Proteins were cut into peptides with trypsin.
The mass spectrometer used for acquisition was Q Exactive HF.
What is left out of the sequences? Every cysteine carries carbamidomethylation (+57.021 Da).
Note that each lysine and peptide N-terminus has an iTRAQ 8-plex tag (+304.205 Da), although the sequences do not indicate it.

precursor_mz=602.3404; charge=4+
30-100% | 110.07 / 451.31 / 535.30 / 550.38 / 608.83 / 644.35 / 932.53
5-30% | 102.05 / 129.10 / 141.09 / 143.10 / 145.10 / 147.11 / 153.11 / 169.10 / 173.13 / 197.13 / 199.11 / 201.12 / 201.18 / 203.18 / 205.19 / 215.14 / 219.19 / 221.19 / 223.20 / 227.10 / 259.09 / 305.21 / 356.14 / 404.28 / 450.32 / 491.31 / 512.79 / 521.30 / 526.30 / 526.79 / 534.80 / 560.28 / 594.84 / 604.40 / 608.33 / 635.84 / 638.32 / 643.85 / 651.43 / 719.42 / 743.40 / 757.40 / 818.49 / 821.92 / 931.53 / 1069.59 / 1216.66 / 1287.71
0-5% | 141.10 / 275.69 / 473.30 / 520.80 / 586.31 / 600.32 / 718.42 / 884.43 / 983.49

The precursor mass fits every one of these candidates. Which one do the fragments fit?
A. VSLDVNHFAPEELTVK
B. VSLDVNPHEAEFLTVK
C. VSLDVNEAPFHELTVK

The peptide is VSLDVNHFAPEELTVK (A).

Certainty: almost certain
Fragment annotation: {"451.31": "y1", "110.07": "imm H", "535.30": "b7^2", "932.53": "b6", "644.35": "b9^2", "608.83": "b8^2", "550.38": "y2", "719.42": "b4", "404.28": "b1", "173.13": "internal SL-CO", "227.10": "internal PE", "356.14": "internal PEE", "102.05": "imm E", "651.43": "y3", "818.49": "b5", "1069.59": "b7", "757.40": "b11^2", "526.79": "b7-NH3^2", "1216.66": "b8", "199.11": "internal PE-CO", "821.92": "b12^2", "491.31": "b2", "215.14": "internal LT", "259.09": "internal EE", "635.84": "b9-NH3^2", "197.13": "internal LT-H2O", "604.40": "b3", "201.12": "internal SL", "169.10": "internal AP", "526.30": "b7-H2O^2", "600.32": "b8-NH3^2", "473.30": "b2-H2O", "275.69": "y2^2"}